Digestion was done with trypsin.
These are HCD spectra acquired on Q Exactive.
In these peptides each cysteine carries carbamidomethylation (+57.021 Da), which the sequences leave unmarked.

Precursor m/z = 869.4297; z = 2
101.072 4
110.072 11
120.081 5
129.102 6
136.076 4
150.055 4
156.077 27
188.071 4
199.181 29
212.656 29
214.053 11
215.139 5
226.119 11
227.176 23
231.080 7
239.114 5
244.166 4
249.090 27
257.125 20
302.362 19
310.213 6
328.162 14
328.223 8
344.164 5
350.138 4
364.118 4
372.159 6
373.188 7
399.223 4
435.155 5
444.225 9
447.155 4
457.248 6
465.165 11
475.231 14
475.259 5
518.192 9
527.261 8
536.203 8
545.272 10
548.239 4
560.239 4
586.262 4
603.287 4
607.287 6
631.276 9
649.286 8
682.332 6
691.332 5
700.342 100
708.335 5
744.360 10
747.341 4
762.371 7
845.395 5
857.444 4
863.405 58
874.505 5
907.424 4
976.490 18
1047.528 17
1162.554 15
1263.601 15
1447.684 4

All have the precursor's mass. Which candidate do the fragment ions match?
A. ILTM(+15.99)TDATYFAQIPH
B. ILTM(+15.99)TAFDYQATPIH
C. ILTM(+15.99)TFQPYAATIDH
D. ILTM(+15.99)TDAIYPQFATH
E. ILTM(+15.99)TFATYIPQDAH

Option: D; peptide: ILTM(+15.99)TDAIYPQFATH. How many b and y ions match? 11 for A, 6 for B, 7 for C, 16 for D and 6 for E.

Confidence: near certain
Interpreted peaks:
- 101.072: imm. Q
- 110.072: imm. H
- 120.081: imm. F
- 136.076: imm. Y
- 156.077: y1
- 199.181: a2
- 215.139: internal LT
- 226.119: internal PQ
- 227.176: b2
- 231.080: internal TM(+15.99)-H2O
- 239.114: y2-H2O
- 249.090: internal TM(+15.99)
- 257.125: y2
- 310.213: b3-H2O
- 328.162: y3
- 328.223: b3
- 350.138: internal TM(+15.99)T
- 364.118: internal M(+15.99)TD
- 373.188: internal PQF
- 435.155: internal M(+15.99)TDA
- 444.225: internal PQFA
- 457.248: b4-H2O
- 465.165: internal TM(+15.99)TD
- 475.231: y4
- 475.259: b4
- 545.272: internal PQFAT
- 586.262: y5-NH3
- 603.287: y5
- 682.332: y6-H2O
- 691.332: b6
- 700.342: y6
- 744.360: b7-H2O
- 747.341: y13-H2O 2+
- 762.371: b7
- 845.395: y7-H2O
- 857.444: b8-H2O
- 863.405: y7
- 976.490: y8
- 1047.528: y9
- 1162.554: y10
- 1263.601: y11
- 1447.684: y13-CH4SO